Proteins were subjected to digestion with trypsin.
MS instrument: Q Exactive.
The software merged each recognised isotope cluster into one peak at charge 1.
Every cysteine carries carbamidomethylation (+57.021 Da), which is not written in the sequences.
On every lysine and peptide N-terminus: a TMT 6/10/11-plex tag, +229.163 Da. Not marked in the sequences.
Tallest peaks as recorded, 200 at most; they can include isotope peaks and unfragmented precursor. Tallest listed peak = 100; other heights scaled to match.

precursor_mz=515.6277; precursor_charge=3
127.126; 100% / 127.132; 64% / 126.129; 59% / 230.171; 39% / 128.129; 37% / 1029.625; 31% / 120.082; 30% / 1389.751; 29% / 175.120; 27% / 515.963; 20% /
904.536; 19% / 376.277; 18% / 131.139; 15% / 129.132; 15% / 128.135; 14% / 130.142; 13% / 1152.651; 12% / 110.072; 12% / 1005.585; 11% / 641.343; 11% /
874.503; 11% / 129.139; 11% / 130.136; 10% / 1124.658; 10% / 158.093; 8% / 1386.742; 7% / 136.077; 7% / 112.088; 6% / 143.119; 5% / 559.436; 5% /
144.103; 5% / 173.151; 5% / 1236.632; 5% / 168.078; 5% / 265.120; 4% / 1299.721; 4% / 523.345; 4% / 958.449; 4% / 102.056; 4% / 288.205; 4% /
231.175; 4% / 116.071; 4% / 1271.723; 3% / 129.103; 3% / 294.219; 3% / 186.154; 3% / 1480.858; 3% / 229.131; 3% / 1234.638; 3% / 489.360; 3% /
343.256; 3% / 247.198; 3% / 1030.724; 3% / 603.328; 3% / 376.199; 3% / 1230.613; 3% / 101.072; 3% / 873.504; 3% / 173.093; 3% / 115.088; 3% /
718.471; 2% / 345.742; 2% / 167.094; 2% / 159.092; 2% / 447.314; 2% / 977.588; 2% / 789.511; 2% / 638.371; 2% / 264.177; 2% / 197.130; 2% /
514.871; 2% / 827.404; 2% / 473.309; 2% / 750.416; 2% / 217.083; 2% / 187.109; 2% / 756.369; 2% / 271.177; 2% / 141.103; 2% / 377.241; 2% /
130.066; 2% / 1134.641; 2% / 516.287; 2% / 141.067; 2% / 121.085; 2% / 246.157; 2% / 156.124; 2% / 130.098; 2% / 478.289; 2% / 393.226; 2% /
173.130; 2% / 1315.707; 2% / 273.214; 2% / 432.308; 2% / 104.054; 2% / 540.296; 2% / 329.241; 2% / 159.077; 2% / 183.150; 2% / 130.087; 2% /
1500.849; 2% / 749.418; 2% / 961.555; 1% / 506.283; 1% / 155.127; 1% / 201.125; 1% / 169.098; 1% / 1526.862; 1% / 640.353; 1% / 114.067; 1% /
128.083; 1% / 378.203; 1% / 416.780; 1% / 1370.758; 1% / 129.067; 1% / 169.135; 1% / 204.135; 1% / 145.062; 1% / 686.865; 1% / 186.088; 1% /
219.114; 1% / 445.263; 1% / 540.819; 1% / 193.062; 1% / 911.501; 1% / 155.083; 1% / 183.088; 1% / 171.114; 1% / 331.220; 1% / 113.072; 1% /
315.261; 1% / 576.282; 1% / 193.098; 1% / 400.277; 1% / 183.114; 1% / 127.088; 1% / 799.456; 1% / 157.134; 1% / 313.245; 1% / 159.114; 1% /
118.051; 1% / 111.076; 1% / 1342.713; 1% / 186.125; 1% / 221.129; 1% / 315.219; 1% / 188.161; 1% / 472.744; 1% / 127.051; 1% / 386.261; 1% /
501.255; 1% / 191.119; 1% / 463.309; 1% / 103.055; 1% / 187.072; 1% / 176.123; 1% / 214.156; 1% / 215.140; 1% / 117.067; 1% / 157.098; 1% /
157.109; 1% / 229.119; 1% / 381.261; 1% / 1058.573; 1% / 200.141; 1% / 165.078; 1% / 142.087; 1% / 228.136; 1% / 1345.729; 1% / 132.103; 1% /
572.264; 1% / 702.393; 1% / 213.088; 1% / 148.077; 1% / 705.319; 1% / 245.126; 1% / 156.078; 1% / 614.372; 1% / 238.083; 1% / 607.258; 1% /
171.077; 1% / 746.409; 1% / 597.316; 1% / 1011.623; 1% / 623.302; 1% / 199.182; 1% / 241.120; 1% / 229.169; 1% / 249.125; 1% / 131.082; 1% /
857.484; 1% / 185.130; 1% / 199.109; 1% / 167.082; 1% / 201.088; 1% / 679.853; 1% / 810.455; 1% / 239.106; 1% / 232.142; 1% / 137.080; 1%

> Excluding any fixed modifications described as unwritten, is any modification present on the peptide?
None.

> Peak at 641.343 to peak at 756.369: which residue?
Observed 115.026, residue mass 115.027, matched to aspartate (D).

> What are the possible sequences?
KMADTFFAR (0.99)

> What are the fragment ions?
imm(M) at 104.054; imm(R-NH3) at 112.088; imm(F) at 120.082; imm(F) iso1 at 121.085; tag reporter at 126.129; tag reporter at 127.126; tag reporter at 127.132; tag reporter at 128.129; tag reporter at 128.135; tag reporter at 129.132; tag reporter at 129.139; tag reporter at 130.136; tag reporter at 130.142; tag reporter at 131.139; y1-H2O at 157.109; y1-NH3 at 158.093; y1 at 175.120; y1 iso1 at 176.123; y2-NH3 at 229.131; cleaved tag at 230.171; cleaved tag iso1 at 231.175; y2 at 246.157; b1²⁺ at 294.219; y3-NH3 at 376.199; y3 at 393.226; y4 at 540.296; a1 at 559.436; y5 at 641.343; b2 at 718.471; y6 at 756.369; b3 at 789.511; y7 at 827.404; b4 at 904.536; y8 at 958.449; a5 at 977.588; b5 at 1005.585; a6 at 1124.658; b6-H2O at 1134.641; b6 at 1152.651; a7 at 1271.723; b7 at 1299.721; b8 at 1370.758

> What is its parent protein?
Carbon monoxide dehydrogenase (coxG1, Q0KEI7), residues 131 to 139.

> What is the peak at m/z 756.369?
m/z 756.369 is due to y6, that is, the last 6 residues (DTFFAR), charge 1+.

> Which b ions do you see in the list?
b1, b2, b3, b4, b5, b6, b7 and b8.

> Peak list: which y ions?
y1, y2, y3, y4, y5, y6, y7 and y8.